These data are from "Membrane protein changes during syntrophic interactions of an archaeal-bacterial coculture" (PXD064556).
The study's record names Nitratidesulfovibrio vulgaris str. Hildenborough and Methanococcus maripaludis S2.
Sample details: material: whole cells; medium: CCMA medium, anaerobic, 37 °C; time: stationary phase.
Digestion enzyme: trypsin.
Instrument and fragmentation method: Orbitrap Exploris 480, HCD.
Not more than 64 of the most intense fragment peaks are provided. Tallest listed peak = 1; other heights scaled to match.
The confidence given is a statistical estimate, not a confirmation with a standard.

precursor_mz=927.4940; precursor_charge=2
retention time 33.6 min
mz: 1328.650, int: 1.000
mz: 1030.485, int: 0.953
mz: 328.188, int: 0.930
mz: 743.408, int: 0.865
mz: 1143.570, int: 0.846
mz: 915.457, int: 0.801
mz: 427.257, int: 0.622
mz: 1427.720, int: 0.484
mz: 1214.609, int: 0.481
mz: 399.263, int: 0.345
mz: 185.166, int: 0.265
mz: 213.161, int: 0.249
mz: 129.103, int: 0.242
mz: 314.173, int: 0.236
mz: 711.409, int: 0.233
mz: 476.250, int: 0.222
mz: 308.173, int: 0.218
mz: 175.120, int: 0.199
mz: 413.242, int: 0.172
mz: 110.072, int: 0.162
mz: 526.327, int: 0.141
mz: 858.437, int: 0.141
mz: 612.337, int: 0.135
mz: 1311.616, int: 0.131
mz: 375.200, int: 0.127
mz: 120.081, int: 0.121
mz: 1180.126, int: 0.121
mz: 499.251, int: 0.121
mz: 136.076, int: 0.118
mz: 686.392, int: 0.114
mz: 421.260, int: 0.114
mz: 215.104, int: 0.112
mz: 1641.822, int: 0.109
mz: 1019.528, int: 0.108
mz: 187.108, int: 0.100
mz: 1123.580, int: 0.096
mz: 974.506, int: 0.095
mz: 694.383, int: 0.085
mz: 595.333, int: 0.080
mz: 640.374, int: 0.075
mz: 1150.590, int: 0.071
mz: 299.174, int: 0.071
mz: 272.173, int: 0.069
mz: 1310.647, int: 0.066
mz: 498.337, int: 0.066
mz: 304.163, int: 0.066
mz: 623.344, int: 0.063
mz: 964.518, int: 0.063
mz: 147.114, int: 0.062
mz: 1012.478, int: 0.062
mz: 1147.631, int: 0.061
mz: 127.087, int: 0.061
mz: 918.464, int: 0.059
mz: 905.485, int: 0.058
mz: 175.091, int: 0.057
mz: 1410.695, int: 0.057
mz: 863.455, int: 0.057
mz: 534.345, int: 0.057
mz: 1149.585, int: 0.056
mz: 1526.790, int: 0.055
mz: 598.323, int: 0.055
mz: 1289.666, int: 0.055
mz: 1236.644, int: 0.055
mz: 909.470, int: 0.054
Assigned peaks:
- y1, 175.120
- y2, 304.163
- y3, 375.200
- y4, 476.250
- y6, 686.392
- y7, 743.408
- y8, 858.437
- y9, 915.457
- y10, 1030.485
- y11, 1143.570
- y12, 1214.609
- y13, 1328.650
- y14, 1427.720
- y15, 1526.790
- y16, 1641.822
- b2, 213.161
- b3, 328.188
- b4, 427.257
- b5, 526.327
- b6, 640.374
- b7, 711.409
- y10-18, 1012.478
- y13-18, 1310.647
- y13-17, 1311.616
- y14-17, 1410.695
- b6-17, 623.344
- b7-17, 694.383
- b12-18, 1150.590
- a2, 185.166
- a4, 399.263
- int VD-28, 187.108
- int VD, 215.104
- int NAL, 299.174
- int VDV, 314.173
- int VDVV, 413.242
Proposed peptide: IVDVVNALDGDGPITAER
Certainty: 0.99
Modifications: none
Molecular formula: C79H132N22O29
Mass error: +11.0 ppm
Share of listed intensity explained: 80%
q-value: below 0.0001
Organism: Nitratidesulfovibrio vulgaris
Observed mass: 1852.973 Da
Order not fixed by the main ion series: I1-V2, P13-I14